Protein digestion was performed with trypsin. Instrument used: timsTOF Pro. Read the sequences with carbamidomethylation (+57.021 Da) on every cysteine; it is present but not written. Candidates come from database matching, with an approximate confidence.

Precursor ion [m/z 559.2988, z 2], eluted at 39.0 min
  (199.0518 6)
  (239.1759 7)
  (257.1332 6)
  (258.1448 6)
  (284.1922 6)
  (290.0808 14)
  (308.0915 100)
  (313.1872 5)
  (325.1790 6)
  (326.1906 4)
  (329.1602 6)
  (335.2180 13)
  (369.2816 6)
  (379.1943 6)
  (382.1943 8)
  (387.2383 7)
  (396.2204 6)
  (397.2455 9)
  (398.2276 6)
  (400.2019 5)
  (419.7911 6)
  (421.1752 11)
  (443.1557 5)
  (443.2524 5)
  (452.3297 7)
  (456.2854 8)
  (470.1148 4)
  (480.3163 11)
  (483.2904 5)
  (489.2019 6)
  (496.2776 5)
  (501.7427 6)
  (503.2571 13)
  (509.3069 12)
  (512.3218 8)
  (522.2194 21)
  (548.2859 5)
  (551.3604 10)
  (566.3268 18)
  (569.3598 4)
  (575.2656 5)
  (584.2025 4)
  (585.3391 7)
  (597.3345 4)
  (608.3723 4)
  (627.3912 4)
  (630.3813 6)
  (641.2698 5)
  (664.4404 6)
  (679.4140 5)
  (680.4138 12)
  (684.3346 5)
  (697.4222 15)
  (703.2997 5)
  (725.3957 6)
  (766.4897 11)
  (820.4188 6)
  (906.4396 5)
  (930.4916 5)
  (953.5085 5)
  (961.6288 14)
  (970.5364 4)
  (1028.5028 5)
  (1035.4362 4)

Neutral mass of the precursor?
The neutral mass is 1116.583 Da, from (m/z − 1.00728) × 2.

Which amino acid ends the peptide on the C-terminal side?
Glutamate [E].

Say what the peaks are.
308.0915 = y2, 421.1752 = y3, 522.2194 = y4, 284.1922 = b3, 697.4222 = b7, 970.5364 = b9, 290.0808 = y2-H2O, 703.2997 = y6-H2O, 679.4140 = b7-H2O, 953.5085 = b9-NH3, 313.1872 = internal-IAQ

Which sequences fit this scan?
1) LAVIAQTLCE 0.99

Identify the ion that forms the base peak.
The ion y2 accounts for m/z 308.0915: the last 2 residues (CE), charge 1+.

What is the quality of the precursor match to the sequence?
Referenced to the computed m/z of 559.2997, the error is -1.7 ppm.